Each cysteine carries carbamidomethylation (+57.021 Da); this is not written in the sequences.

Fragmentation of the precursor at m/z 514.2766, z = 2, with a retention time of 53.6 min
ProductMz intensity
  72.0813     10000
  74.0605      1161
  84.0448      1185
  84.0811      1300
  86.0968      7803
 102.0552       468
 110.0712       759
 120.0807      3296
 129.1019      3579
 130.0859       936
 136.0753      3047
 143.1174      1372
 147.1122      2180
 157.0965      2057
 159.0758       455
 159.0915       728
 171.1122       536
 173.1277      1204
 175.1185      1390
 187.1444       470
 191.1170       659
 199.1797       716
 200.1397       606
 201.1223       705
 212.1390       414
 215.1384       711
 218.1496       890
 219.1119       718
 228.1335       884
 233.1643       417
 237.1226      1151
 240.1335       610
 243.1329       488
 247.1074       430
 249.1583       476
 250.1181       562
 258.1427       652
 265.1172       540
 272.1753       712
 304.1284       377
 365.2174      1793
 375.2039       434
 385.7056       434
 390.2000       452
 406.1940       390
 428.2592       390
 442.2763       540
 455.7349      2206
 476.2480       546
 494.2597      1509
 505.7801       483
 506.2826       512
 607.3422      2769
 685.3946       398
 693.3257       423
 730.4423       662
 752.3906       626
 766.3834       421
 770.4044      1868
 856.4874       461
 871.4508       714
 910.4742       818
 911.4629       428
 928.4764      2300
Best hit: VGTYLEFAK
Chance of being right: 0.99
Molecular formula: C49H74N10O14
Monoisotopic mass: 1026.5386 Da
Precursor mass error: +0.0 ppm
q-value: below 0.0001
Source protein: 1,4-alpha-glucan branching enzyme (100118463, A0A7M7H6I2)
Protein positions: 208-216
Species: Nasonia vitripennis
Precursor neutral mass: 1026.539 Da
Stretches of unproven order: none
Peak assignments:
y1	147.1122
y2	218.1496
y3	365.2174
y4	494.2597
y5	607.3422
y6	770.4044
y6++	385.7056
y7	871.4508
y8	928.4764
b2	157.0965
b3	258.1427
y1-NH3	130.0859
y2-H2O	200.1397
y2-NH3	201.1223
y4-H2O	476.2480
y6-H2O	752.3906
y8-H2O++	455.7349
b3-H2O	240.1335
a2	129.1019
internal-GT	159.0758
internal-FA-CO	191.1170
internal-LE-CO	215.1384
internal-FA	219.1119
internal-TY-CO	237.1226
internal-LE	243.1329
internal-TY-H2O	247.1074
internal-TY	265.1172
internal-LEF	390.2000
internal-YLE	406.1940
V immonium	72.0813
T immonium	74.0605
E-H2O immonium	84.0448
K-NH3 immonium	84.0811
L/I immonium	86.0968
E immonium	102.0552
F immonium	120.0807
Y immonium	136.0753

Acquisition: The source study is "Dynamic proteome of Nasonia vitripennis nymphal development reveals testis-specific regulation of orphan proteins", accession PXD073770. Derived from Nasonia vitripennis. The digestion used trypsin. The peptides were measured on Q Exactive HF.